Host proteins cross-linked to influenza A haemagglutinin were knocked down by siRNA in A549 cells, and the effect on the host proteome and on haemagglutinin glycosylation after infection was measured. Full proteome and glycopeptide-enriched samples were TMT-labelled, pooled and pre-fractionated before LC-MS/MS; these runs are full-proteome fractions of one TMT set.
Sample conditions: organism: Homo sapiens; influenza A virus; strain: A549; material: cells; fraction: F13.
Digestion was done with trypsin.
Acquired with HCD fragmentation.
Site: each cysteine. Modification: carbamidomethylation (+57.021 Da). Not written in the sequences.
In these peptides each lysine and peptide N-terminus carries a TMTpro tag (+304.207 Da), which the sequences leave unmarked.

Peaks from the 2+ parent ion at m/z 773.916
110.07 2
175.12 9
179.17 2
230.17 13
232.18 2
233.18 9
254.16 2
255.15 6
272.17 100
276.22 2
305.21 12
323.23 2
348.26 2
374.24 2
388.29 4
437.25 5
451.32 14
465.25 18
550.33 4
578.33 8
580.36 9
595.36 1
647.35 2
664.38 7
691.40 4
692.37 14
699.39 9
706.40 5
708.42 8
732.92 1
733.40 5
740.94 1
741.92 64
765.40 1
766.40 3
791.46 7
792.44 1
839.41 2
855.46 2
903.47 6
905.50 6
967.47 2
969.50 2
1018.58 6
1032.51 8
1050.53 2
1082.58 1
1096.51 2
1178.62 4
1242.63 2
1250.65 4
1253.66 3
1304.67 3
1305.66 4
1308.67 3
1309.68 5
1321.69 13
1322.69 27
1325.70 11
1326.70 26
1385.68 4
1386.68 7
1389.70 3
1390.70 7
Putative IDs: {"CLNM(+15.99)QEK": 0.99}
Cleavages seen: 6 of 6; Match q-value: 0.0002; Source protein: Nesprin-1 (SYNE1, Q8NF91); Organism: Homo sapiens; Residues whose order the peaks leave open: none
Fragment matches: whole tag at 305.21, a1 at 437.25, y1 at 451.32, b1 at 465.25, a2 at 550.33, b2 at 578.33, y2 at 580.36, a3 at 664.38, y3-NH3 at 691.40, b3 at 692.37, y3 at 708.42, precursor-CH4SO++ at 741.92, precursor-NH3++ at 765.40, y4-CH4SO at 791.46, b4 at 839.41, y4 at 855.46, b5-CH4SO at 903.47, y5-CH4SO at 905.50, b5 at 967.47, y5 at 969.50, y6-CH4SO at 1018.58, b6-CH4SO at 1032.51, y6 at 1082.58, b6 at 1096.51